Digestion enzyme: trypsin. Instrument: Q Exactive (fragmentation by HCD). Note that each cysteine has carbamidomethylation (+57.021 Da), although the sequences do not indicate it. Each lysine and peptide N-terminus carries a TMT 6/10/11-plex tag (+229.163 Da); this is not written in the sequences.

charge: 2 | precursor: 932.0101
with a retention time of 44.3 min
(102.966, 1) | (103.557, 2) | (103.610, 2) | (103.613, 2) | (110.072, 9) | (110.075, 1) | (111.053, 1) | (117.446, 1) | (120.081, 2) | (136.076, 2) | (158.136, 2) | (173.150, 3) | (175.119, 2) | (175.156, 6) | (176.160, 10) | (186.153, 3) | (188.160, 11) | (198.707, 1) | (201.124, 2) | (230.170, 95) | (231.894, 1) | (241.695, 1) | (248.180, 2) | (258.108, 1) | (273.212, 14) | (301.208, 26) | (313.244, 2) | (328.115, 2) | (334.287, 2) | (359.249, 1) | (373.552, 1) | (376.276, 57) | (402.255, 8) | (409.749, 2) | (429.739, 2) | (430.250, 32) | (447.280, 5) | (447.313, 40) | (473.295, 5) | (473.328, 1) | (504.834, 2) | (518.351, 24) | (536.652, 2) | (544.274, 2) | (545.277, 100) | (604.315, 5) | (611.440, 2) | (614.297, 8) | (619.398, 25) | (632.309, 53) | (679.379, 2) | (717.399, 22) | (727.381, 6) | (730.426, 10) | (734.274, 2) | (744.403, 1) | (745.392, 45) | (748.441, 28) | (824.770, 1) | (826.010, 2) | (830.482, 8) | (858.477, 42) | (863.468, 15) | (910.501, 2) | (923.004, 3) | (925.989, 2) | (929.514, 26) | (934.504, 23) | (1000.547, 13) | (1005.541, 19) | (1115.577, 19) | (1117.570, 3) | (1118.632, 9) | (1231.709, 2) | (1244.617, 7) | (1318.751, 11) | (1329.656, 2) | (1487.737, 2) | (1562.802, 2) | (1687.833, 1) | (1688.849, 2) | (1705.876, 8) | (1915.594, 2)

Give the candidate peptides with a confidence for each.
* AEDSLLAADETAAK: 99%

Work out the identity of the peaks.
y1 +K 376.28
y2 +A 447.31
y3 +A 518.35
y4 +T 619.40
y5 +E 748.44
y6 +D 863.47
y7 +A 934.50
y8 +A 1005.54
y9 +L 1118.63
y10 +L 1231.71
y11 +S 1318.75
y13 +ED 1562.80
b1 +A 301.21
b2 +E 430.25
b3 +D 545.28
b4 +S 632.31
b5 +L 745.39
b6 +L 858.48
b7 +A 929.51
b8 +A 1000.55
b9 +D 1115.58
b10 +E 1244.62
b13 +TAA 1487.74
y1-NH3 359.25
y5-H2O 730.43
b4-H2O 614.30
b5-H2O 727.38
a1 273.21
a2 402.26
a4 604.32
a5 717.40
a6 830.48
precursor-H2O++ 923.00
int SL 201.12
int AAD 258.11
cleaved tag 230.17

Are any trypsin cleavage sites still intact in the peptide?
Missed sites: 0.

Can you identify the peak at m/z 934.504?
The signal at m/z 934.504 is annotated y7: the last 7 residues (ADETAAK), charge 1+.